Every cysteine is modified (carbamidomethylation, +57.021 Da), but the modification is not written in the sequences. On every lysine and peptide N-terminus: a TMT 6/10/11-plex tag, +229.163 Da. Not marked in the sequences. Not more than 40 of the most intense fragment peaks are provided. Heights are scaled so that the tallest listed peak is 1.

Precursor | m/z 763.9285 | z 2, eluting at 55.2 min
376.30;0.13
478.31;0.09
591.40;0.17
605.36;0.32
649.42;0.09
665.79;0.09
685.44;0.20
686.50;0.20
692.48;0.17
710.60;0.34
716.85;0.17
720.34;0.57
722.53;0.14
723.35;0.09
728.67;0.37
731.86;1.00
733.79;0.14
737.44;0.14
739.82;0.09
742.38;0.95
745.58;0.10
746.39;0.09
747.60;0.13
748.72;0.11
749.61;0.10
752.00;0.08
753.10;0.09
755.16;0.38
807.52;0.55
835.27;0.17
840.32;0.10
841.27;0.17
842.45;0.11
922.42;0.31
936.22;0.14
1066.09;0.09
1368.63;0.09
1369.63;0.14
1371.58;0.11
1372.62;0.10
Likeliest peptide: TFLTN[Deamidated]DQTK (prob. 99%)
PTMs: deamidation on N5
Chemical formula: C62[13C]8H113N13[15N]2O22
Precursor error: +2.0 ppm
Share of listed intensity explained: 35%
Cleavages seen: 6 of 8
Neutral mass: 1525.842 Da
Order not shown by the fragments: T1-F2, Q7-T8
Marked peaks: y1 = 376.30 | b2 = 478.31 | b3 = 591.40 | y3 = 605.36 | b4 = 692.48 | y4 = 720.34 | precursor-H2O^2 = 755.16 | b5 = 807.52 | y5 = 835.27 | b6 = 922.42 | y6 = 936.22

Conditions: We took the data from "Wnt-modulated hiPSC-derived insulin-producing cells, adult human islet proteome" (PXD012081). The biological source of the sample is Homo sapiens. Experimental condition: run type: fraction series; material: hiPSC-derived pancreatic endocrine cells and adult pancreatic islets (mixed in TMT pool); extract: basic pH reversed-phase peptide fraction. Cleavage enzyme: trypsin. Instrument used: Orbitrap Fusion. Fragmentation used: CID. Fragments were measured at unit resolution, so match them within 0.5 m/z.